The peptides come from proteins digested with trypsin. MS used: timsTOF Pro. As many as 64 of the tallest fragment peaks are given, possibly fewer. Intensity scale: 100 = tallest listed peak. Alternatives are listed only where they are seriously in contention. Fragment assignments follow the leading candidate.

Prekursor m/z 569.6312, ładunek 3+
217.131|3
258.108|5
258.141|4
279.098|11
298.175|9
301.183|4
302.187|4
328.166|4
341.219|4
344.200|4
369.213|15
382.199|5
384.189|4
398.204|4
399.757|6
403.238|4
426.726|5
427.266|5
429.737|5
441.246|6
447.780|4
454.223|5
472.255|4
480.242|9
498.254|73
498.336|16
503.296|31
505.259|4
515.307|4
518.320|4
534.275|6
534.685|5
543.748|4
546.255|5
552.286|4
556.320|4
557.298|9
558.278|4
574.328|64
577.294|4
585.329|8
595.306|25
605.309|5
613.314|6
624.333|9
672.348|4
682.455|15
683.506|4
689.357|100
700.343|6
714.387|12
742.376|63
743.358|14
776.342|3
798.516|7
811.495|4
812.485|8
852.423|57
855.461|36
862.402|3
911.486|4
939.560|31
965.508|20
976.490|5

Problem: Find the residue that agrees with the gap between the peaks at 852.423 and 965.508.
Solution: That is a gap of 113.085, so it matches leucine or isoleucine (L/I) (residue mass 113.084).

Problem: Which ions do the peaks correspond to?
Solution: 279.10 int YD, 298.18 b3, 341.22 a4, 369.21 b4, 480.24 b5-H2O, 498.25 b5, 503.30 y4, 556.32 y5-H2O, 557.30 y5-NH3, 574.33 y5, 577.29 b6-H2O, 595.31 b6, 605.31 y10++, 689.36 y6, 714.39 a7, 742.38 b7, 852.42 y7, 855.46 b8, 965.51 y8

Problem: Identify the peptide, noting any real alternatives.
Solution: TPVAEPFIYDATNIR [98%]